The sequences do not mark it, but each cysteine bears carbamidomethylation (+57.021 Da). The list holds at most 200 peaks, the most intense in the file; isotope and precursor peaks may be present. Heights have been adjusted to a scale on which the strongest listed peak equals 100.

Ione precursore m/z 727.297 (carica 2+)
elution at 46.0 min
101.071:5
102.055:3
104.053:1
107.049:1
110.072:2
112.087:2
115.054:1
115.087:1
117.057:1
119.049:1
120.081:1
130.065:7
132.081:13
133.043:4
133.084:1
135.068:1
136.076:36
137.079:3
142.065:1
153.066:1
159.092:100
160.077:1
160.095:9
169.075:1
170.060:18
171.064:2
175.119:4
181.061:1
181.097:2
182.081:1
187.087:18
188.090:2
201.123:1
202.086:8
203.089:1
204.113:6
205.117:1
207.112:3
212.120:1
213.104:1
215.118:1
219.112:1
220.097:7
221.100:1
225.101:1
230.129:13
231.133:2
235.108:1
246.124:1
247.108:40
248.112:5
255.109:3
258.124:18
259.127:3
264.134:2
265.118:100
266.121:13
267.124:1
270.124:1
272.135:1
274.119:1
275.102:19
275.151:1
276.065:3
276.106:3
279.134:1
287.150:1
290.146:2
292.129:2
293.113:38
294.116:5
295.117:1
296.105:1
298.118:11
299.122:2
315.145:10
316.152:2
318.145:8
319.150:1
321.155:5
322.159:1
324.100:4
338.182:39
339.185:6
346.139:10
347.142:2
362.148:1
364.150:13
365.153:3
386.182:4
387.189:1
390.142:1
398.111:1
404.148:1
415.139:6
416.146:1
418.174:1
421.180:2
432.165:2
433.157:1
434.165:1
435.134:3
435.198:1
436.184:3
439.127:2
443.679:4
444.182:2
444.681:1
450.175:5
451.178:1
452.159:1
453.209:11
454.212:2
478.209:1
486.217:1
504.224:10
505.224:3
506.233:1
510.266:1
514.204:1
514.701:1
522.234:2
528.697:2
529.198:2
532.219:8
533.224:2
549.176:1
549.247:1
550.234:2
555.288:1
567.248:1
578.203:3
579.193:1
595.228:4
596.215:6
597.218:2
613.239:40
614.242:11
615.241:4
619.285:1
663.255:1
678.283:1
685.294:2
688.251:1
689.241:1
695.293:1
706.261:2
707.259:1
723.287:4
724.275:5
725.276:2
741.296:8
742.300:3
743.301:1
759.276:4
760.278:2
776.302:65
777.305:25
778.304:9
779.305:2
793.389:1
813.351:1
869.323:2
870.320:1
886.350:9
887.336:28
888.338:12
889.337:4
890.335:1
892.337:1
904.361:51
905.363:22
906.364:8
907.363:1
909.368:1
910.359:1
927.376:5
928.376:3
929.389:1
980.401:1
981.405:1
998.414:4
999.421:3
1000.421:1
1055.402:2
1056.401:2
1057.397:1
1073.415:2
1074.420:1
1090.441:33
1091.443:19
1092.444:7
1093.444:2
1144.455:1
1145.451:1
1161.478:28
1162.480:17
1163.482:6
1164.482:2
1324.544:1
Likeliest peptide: EYAWQYCDRY
Confidence in the match: 99%
Alternative assignments: n/a
Modified residues: only the fixed ones | Formula: C66H84N16O20S | Bonds covered: 9 of 9 | Order not fixed by the main ion series: none
Peak labels: 182.081 y1 | 338.182 y2 | 453.209 y3 | 613.239 y4 | 776.302 y5 | 904.361 y6 | 1090.441 y7 | 1161.478 y8 | 1324.544 y9 | 293.113 b2 | 364.150 b3 | 550.234 b4 | 678.283 b5 | 321.155 y2-NH3 | 435.198 y3-H2O | 436.184 y3-NH3 | 595.228 y4-H2O | 596.215 y4-NH3 | 759.276 y5-NH3 | 886.350 y6-H2O | 887.336 y6-NH3 | 443.679 y6-H2O^2 | 1073.415 y7-NH3 | 1144.455 y8-NH3 | 275.102 b2-H2O | 346.139 b3-H2O | 532.219 b4-H2O | 102.055 a1 | 265.118 a2 | 522.234 a4 | 207.112 int YA-CO | 230.129 int AW-CO | 235.108 int YA | 258.124 int AW | 264.134 int QY-CO | 272.135 int DR | 276.065 int CD | 287.150 int WQ-CO | 292.129 int QY | 296.105 int YC-CO | 315.145 int WQ | 324.100 int YC | 386.182 int AWQ | 432.165 int CDR | 439.127 int YCD | 452.159 int QYC | 478.209 int WQY | 549.247 int YAWQ | 101.071 immonium Q | 112.087 immonium R-NH3 | 133.043 immonium C(cam) | 136.076 immonium Y | 159.092 immonium W | 137.079 immonium Y+i | 160.095 immonium W+i | 231.133 int AW-CO+i | 259.127 int AW+i | 266.121 a2+i | 267.124 a2+2i | 276.106 b2-H2O+i | 294.116 b2+i | 295.117 b2+2i | 316.152 int WQ+i | 322.159 y2-NH3+i | 339.185 y2+i | 347.142 b3-H2O+i | 365.153 b3+i | 387.189 int AWQ+i | 444.182 y6-H2O^2+i | 444.681 y6-H2O^2+2i | 454.212 y3+i | 533.224 b4-H2O+i | 597.218 y4-NH3+i | 614.242 y4+i | 615.241 y4+2i | 760.278 y5-NH3+i | 777.305 y5+i | 778.304 y5+2i | 779.305 y5+3i | 888.338 y6-NH3+i | 889.337 y6-NH3+2i | 890.335 y6-NH3+3i | 905.363 y6+i | 906.364 y6+2i | 907.363 y6+3i | 1074.420 y7-NH3+i | 1091.443 y7+i | 1092.444 y7+2i | 1093.444 y7+3i | 1145.451 y8-NH3+i | 1162.480 y8+i | 1163.482 y8+2i | 1164.482 y8+3i

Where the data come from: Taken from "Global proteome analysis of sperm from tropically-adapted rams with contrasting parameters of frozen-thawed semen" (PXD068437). The sample was taken from Ovis aries. Sample conditions: strain: hair sheep. Protease: trypsin. Measured on Q Exactive Plus.